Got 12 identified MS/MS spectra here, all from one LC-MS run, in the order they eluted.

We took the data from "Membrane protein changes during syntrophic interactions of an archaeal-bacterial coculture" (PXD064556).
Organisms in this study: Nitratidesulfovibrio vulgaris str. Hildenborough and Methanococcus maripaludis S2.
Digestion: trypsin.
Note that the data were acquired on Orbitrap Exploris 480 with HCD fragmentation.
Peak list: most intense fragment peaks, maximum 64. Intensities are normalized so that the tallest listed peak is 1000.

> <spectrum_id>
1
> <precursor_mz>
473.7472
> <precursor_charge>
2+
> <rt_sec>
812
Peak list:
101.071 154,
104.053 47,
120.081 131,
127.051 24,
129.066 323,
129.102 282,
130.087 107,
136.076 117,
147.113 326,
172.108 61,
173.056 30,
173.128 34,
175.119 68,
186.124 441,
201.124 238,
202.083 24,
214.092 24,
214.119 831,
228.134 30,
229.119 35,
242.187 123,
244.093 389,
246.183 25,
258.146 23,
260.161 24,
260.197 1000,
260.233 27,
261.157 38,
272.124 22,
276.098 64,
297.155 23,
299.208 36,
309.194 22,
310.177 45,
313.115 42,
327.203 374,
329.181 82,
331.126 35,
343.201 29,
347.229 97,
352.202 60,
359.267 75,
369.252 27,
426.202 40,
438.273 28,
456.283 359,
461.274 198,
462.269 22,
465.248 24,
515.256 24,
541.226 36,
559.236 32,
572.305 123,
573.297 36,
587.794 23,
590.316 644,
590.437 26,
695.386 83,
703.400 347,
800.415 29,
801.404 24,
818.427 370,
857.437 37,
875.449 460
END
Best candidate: AGDIENSIK (99%)
Protein: 2-phosphosulfolactate phosphatase (comB, Q6M0V7)
Marked peaks: 101.071 a2; 129.066 b2; 129.102 y1-H2O; 130.087 y1-NH3; 147.113 y1; 173.056 internal GD; 173.128 internal SI-CO; 201.124 internal SI; 202.083 internal NS; 229.119 internal DI; 242.187 y2-H2O; 244.093 b3; 260.197 y2; 313.115 internal ENS-H2O; 331.126 internal ENS; 343.201 y6-H2O++; 347.229 y3; 352.202 y6++; 461.274 y4; 572.305 y5-H2O; 590.316 y5; 703.400 y6; 800.415 y7-H2O; 801.404 y7-NH3; 818.427 y7; 857.437 y8-H2O; 875.449 y8

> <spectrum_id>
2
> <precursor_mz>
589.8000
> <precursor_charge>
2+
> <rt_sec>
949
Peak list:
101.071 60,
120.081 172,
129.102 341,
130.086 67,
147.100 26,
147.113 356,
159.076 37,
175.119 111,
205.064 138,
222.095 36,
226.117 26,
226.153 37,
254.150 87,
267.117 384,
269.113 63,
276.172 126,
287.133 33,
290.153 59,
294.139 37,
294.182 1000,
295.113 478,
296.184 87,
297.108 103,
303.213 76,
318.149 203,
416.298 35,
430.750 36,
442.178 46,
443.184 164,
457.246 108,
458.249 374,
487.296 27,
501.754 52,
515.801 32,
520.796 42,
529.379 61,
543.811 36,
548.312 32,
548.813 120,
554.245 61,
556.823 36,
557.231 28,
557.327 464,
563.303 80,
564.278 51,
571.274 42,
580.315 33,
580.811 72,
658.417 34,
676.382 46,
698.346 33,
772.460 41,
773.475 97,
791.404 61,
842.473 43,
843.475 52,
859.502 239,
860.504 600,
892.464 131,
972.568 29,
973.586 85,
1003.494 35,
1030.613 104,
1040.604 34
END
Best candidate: TGQTDISESLK (90%)
Protein: Uncharacterized iron-sulfur protein MMP1067 (MMP1067, Q6LYC4)
Marked peaks: 101.071 immonium Q; 129.102 y1-H2O; 130.086 y1-NH3; 147.113 y1; 159.076 b2; 287.133 b3; 501.754 y9-H2O++; 563.303 y5; 676.382 y6; 791.404 y7; 892.464 y8; 1003.494 y9-NH3
Another precursor seems to contribute: M(+15.99)GISNELIKR, 2+, precursor 588.83. Ions: 175.119 y1; 205.064 b2; 303.213 y2; 318.149 b3; 416.298 y3; 529.379 y4; 772.460 y6; 859.502 y7

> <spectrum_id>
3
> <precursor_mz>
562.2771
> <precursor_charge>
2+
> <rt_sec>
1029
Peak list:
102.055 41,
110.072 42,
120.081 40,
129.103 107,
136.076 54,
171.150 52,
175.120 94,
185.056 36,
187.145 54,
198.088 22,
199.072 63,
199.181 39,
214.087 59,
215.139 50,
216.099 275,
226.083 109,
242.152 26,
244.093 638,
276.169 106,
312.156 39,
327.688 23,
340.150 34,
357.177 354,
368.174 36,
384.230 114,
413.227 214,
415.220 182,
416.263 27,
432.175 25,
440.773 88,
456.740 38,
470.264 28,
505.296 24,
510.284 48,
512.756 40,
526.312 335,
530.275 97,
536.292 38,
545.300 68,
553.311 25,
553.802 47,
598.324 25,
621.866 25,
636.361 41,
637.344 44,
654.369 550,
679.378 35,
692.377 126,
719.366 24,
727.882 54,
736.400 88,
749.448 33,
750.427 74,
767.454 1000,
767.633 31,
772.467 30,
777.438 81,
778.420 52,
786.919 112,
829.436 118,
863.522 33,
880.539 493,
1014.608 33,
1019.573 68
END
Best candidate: FM(+15.99)HFEGAIR (90%)
Protein: Tungsten-containing formylmethanofuran dehydrogenase 2 subunit B (fwdB, Q6LWL8)
Marked peaks: 102.055 immonium E; 110.072 immonium H; 120.081 immonium F; 175.120 y1; 368.174 b3-CH4SO; 415.220 y7++; 416.263 y4; 432.175 b3; 530.275 prec-CH4SO++; 545.300 y5; 692.377 y6; 829.436 y7
Another precursor seems to contribute: NEILQIHTR, 2+, precursor 562.32. Ions: 244.093 b2; 276.169 y2; 357.177 b3; 413.227 y3; 470.264 b4; 526.312 y4; 598.324 b5; 654.369 y5; 767.454 y6; 880.539 y7

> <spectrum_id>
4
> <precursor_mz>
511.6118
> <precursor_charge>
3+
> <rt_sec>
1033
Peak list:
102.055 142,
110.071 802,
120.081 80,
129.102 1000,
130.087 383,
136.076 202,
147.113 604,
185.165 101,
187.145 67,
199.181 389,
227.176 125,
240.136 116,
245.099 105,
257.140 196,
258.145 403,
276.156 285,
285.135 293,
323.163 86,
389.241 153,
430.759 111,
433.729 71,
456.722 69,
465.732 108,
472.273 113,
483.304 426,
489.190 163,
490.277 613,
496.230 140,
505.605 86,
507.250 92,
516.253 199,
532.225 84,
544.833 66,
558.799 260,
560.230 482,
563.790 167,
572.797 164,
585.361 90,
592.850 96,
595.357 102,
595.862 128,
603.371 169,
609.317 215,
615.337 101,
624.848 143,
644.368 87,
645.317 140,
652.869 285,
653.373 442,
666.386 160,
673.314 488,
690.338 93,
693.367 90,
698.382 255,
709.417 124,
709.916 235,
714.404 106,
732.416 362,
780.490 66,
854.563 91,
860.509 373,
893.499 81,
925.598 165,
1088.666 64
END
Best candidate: HFGM(+15.99)AIKETIIEK (99%)
Protein: 3-dehydroquinate synthase (aroB', Q6M1B0)
Marked peaks: 102.055 immonium E; 110.071 immonium H; 120.081 immonium F; 129.102 y1-H2O; 130.087 y1-NH3; 147.113 y1; 199.181 internal II-CO; 227.176 internal II; 245.099 b4++; 257.140 a2; 258.145 y2-H2O; 276.156 y2; 285.135 b2; 389.241 y3; 430.759 y7++; 456.722 b8-H2O++; 465.732 b8++; 489.190 b4; 490.277 prec-CH4SO+++; 496.230 b5-CH4SO; 505.605 prec-H2O+++; 507.250 b9-H2O++; 516.253 b9++; 560.230 b5; 563.790 b10-H2O++; 572.797 b10++; 585.361 y5-H2O; 592.850 y11-CH4SO++; 603.371 y5; 609.317 b6-CH4SO; 624.848 y11++; 645.317 a6; 666.386 y12-CH4SO++; 673.314 b6; 698.382 y12++; 714.404 y6-H2O; 732.416 y6; 860.509 y7

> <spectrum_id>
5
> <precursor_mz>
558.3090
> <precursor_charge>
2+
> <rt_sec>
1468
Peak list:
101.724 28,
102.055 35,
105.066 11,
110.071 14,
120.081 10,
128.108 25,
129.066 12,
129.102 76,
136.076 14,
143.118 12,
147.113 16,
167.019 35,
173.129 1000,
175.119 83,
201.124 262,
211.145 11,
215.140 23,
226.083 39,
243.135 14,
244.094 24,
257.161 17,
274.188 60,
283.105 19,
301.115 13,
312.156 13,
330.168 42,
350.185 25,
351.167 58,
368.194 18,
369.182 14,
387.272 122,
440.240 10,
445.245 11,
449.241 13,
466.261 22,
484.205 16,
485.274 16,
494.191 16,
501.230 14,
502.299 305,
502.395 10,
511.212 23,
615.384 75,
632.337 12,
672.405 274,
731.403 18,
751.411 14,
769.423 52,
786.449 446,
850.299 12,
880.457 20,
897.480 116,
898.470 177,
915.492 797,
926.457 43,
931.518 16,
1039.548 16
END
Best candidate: SIENGIDIVR (99%)
Protein: Pyruvate carboxylase subunit B (pycB, Q6M0D1)
Marked peaks: 102.055 immonium E; 173.129 a2; 175.119 y1; 201.124 b2; 215.140 internal IE-CO; 226.083 internal EN-H2O; 243.135 internal IE; 244.094 internal EN; 257.161 y2-NH3; 274.188 y2; 283.105 internal ENG-H2O; 301.115 internal ENG; 312.156 b3-H2O; 330.168 b3; 387.272 y3; 449.241 y8-H2O++; 484.205 b5-NH3; 485.274 y4-NH3; 501.230 b5; 502.299 y4; 615.384 y5; 672.405 y6; 769.423 y7-NH3; 786.449 y7; 897.480 y8-H2O; 898.470 y8-NH3; 915.492 y8

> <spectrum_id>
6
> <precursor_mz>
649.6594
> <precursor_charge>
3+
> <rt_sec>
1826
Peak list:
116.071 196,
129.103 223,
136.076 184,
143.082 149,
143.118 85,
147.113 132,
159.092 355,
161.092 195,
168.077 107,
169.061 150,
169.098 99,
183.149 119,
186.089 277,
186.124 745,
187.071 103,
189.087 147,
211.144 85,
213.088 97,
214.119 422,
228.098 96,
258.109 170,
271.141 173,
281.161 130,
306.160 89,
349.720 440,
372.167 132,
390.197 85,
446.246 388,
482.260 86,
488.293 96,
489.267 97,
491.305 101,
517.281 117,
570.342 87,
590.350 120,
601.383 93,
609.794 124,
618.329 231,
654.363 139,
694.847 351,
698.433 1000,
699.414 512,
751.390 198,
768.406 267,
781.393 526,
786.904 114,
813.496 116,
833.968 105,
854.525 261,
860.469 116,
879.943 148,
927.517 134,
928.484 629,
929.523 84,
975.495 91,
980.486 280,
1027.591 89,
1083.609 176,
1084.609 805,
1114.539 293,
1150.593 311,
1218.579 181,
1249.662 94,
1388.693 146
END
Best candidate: STGEAIGIDQDFGKAFYK (90%)
Protein: Carbamoyl phosphate synthase large chain (carB, Q6LYH8)
Marked peaks: 129.103 y1-H2O; 136.076 immonium Y; 147.113 y1; 161.092 a2; 189.087 b2; 228.098 b3-H2O; 609.794 y10++; 694.847 y12++; 751.390 y13++; 786.904 y14++; 860.469 y7; 879.943 y16++; 975.495 y8; 1218.579 y10; 1388.693 y12
Another precursor seems to contribute: GQWFYTAPMAK, 2+, precursor 650.32. Ions: 186.089 b2; 372.167 b3; 446.246 y4; 517.281 y5; 618.329 y6; 781.393 y7; 1114.539 y9

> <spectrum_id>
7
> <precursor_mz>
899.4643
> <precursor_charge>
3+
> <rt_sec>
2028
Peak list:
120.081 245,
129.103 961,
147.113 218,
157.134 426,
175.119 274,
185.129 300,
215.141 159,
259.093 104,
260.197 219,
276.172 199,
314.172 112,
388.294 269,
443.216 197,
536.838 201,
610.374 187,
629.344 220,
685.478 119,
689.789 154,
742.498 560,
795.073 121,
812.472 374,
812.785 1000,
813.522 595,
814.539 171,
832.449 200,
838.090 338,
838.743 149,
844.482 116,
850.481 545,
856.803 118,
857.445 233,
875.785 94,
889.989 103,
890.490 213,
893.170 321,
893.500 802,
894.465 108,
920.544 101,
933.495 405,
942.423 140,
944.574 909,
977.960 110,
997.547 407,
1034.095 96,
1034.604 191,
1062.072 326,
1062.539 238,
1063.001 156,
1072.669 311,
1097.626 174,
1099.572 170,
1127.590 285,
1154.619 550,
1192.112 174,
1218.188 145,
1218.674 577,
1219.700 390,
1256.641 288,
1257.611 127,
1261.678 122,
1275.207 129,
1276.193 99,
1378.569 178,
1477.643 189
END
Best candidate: AIEEMEKSDSEEVFKMAGGILVKR (99%)
Protein: Prefoldin subunit beta (pfdB, Q6M0M5)
Marked peaks: 120.081 immonium F; 157.134 a2; 175.119 y1; 185.129 b2; 259.093 internal EE; 276.172 internal FK; 314.172 b3; 443.216 b4; 536.838 y10++; 610.374 y11++; 685.478 y6; 689.789 b12++; 742.498 y7; 795.073 y21+++; 813.522 y8; 838.090 y22+++; 875.785 y23+++; 889.989 y16++; 890.490 y16++ 13C; 933.495 y17++; 942.423 b16++; 944.574 y9; 977.960 b17++; 997.547 y18++; 1062.072 y19++; 1072.669 y10; 1127.590 y20++; 1192.112 y21++; 1256.641 y22++; 1378.569 b12; 1477.643 b13

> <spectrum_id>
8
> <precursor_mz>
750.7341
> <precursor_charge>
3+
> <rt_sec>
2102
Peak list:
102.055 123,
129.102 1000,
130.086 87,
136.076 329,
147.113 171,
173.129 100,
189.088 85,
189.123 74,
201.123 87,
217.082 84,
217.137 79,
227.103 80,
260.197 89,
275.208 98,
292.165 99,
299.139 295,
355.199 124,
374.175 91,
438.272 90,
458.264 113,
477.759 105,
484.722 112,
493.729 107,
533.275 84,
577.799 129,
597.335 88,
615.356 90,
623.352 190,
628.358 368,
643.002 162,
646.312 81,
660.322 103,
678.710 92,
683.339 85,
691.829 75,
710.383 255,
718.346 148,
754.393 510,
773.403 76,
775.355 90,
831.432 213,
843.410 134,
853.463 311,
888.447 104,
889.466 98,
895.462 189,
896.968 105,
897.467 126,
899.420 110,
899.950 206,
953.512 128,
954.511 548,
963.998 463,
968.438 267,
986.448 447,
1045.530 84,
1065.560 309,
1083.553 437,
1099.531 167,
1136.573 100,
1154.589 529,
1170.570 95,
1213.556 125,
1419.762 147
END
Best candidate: SEKLEMIPEKGIFMDEILK (99%)
Protein: Uncharacterized protein (MMP0549, Q6LZS5)
Marked peaks: 102.055 immonium E; 129.102 y1-H2O; 130.086 y1-NH3; 147.113 y1; 189.088 a2; 217.082 b2; 260.197 y2; 458.264 b4; 597.335 y10++; 678.710 y17+++; 710.383 y12++; 718.346 b6; 831.432 b7; 888.447 y15-NH3++; 895.462 y7; 896.968 y15++; 897.467 y15++ 13C; 953.512 y16++; 1065.560 y9; 1419.762 y12
Another precursor seems to contribute: YYKLDSESIAETVMNAYKK, 3+, precursor 751.71. Ions: 275.208 y2; 438.272 y3; 623.352 y5; 683.339 b5; 754.393 y6; 853.463 y7; 899.420 b7; 954.511 y8; 986.448 b8; 1083.553 y9; 1099.531 b9; 1154.589 y10; 1170.570 b10

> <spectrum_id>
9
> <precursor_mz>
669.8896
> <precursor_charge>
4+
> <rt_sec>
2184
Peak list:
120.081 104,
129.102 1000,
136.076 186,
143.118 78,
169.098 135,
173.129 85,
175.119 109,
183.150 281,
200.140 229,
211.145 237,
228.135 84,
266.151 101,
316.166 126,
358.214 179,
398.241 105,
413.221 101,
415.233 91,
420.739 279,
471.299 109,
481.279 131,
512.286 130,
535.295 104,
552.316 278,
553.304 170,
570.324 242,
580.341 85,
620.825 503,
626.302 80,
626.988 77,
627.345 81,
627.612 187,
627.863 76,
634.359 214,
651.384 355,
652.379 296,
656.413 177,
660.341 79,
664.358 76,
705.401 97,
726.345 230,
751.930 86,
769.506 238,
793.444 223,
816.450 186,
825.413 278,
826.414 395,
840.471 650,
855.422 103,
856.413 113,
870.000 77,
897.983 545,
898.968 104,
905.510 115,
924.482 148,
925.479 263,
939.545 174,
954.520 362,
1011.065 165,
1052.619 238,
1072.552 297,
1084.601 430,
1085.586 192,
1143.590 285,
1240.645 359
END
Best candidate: VAKPIFIIYEEAHLIVPQNRPTK (99%)
Protein: Uncharacterized protein (MMP1264, Q6LXT3)
Marked peaks: 120.081 immonium F; 129.102 y1-H2O; 136.076 immonium Y; 143.118 a2; 358.214 internal PIF; 420.739 y7++; 471.299 internal PIFI; 652.379 b11++; 656.413 b6; 751.930 y13++; 769.506 b7; 793.444 y20+++; 816.450 y14++; 840.471 y7; 897.983 y15++; 939.545 y8; 954.520 y16++; 1011.065 y17++; 1052.619 y9; 1084.601 y18++

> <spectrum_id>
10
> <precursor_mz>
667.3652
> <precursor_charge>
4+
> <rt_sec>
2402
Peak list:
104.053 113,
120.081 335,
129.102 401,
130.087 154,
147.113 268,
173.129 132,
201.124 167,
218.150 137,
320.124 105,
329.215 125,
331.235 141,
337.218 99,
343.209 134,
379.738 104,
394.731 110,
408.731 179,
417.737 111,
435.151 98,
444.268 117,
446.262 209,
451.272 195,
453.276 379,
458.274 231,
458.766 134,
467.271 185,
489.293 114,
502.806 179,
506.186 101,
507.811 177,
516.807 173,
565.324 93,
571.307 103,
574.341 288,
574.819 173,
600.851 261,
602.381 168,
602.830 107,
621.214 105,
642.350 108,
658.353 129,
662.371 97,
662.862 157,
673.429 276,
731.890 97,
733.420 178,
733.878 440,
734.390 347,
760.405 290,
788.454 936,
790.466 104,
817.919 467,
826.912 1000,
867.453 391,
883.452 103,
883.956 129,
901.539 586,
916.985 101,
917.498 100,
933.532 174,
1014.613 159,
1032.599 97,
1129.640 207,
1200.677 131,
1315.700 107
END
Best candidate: RFGKLMTVVDGFDADLIDVKDLAK (99%)
Protein: Protein translation factor SUI1 homolog (MMP1406, Q6LXE5)
Marked peaks: 104.053 immonium M; 120.081 immonium F; 129.102 y1-H2O; 130.087 y1-NH3; 147.113 y1; 201.124 y2-NH3; 218.150 y2; 320.124 internal DGF; 331.235 y3; 337.218 y6++; 394.731 y7++; 408.731 b7-H2O++; 417.737 b7++; 435.151 internal DGFD; 446.262 y4; 451.272 y8++; 458.274 b8-H2O++; 467.271 b8++; 489.293 b4; 507.811 y9++; 516.807 b9++; 565.324 y10++; 600.851 y11++; 602.381 b5; 602.830 b11++; 658.353 y12++; 662.862 prec-H2O++++; 673.429 y6; 731.890 y13++; 733.420 b6; 733.878 b13++; 760.405 y14++; 788.454 y7; 817.919 y15++; 826.912 b15++; 867.453 y16++; 883.452 b16++; 883.956 b16++ 13C; 901.539 y8; 916.985 y17++; 933.532 b8; 1014.613 y9; 1032.599 b9; 1129.640 y10; 1200.677 y11; 1315.700 y12

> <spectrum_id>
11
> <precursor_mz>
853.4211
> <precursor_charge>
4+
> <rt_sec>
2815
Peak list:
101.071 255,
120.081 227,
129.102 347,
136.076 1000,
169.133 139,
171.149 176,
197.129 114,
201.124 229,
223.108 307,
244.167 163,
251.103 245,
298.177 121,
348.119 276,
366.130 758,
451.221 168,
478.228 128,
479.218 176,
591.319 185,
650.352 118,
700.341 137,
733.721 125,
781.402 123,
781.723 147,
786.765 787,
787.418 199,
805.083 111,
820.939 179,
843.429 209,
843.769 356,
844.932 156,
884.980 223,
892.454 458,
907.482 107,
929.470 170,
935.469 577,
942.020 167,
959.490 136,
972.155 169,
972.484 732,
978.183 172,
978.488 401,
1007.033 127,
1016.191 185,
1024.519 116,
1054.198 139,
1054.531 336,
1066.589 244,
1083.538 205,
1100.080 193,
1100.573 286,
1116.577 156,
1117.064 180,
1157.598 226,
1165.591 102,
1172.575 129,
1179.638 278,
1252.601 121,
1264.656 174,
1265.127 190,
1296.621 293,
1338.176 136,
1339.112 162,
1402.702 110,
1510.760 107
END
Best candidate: YSDLQEFDVDWMIKKLFSEESTKLSSER (99%)
Protein: Signal recognition particle receptor FtsY (ftsY, Q6LZE6)
Marked peaks: 101.071 immonium Q; 120.081 immonium F; 136.076 immonium Y; 201.124 internal LS; 223.108 a2; 251.103 b2; 348.119 b3-H2O; 366.130 b3; 451.221 a4; 478.228 y4; 479.218 b4; 591.319 y5; 700.341 y12++; 733.721 y18+++; 805.083 y20+++; 820.939 y14++; 843.429 y21+++; 843.769 y21+++ 13C; 884.980 y15++; 892.454 y22+++; 907.482 y8; 935.469 y23+++; 978.488 b24+++; 1007.033 y17++; 1054.198 y26+++; 1054.531 y26+++ 13C; 1100.080 y18++; 1100.573 y18++ 13C; 1157.598 y19++; 1165.591 y10; 1252.601 y11; 1264.656 y21++; 1338.176 y22++; 1402.702 y23++; 1510.760 b25++

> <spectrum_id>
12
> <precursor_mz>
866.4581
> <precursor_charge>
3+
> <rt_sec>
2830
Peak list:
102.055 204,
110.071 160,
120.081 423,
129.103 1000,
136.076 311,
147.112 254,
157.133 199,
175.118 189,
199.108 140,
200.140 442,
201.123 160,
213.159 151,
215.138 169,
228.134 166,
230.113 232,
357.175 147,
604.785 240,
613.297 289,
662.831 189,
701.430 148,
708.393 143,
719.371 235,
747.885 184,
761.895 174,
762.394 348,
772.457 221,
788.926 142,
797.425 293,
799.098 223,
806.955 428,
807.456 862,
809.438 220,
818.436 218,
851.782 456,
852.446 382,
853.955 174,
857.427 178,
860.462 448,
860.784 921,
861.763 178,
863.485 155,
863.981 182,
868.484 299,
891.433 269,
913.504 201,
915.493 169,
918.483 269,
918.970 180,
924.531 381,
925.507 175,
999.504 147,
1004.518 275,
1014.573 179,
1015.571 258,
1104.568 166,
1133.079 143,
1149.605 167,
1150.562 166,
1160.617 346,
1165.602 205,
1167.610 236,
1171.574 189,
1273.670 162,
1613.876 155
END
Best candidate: VRTPRENENEVLGVIEQMLGASR (99%)
Protein: Translation initiation factor 1A (eif1a, Q6LZM1)
Marked peaks: 102.055 immonium E; 120.081 b2-NH3++; 175.118 y1; 604.785 b10-NH3++; 613.297 b10++; 662.831 b11++; 719.371 b12++; 747.885 b13++; 762.394 y7; 797.425 b14++; 853.955 b15++; 860.462 prec-H2O+++; 860.784 prec-NH3+++; 891.433 y8; 918.483 b16++; 1004.518 y9; 1104.568 b19++; 1133.079 b20++; 1160.617 y11; 1171.574 y21++; 1273.670 y12